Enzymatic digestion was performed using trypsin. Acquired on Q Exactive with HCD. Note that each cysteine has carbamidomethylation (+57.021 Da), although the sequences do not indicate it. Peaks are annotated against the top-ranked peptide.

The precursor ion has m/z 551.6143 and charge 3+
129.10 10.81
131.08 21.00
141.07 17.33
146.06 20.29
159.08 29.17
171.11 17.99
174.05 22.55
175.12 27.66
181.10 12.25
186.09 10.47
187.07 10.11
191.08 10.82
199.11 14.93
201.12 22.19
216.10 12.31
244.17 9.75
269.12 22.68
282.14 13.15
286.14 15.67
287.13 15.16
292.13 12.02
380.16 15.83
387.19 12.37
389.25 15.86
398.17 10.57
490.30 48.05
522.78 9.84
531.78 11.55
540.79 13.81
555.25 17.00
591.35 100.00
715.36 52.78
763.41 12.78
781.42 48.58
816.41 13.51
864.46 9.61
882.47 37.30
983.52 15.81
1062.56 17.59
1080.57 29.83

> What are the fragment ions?
ion	m/z
y1	175.12
y3	389.25
y4	490.30
y5	591.35
y6	781.42
y7	882.47
y8	983.52
y9	1080.57
y9(2+)	540.79
b2	159.08
b3	287.13
y6-H2O	763.41
y7-H2O	864.46
y9-H2O	1062.56
y9-H2O(2+)	531.78
b2-H2O	141.07
b3-H2O	269.12
b5-NH3	398.17
b7-H2O	555.25
a2	131.08
int TP-CO	171.11
int TP-H2O	181.10
int QG	186.09
int TP	199.11
int SQ	216.10
int TW[Trp->Kynurenin]	292.13

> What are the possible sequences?
ASQGAGTPTTW[Trp->Kynurenin]TTTLR - 90%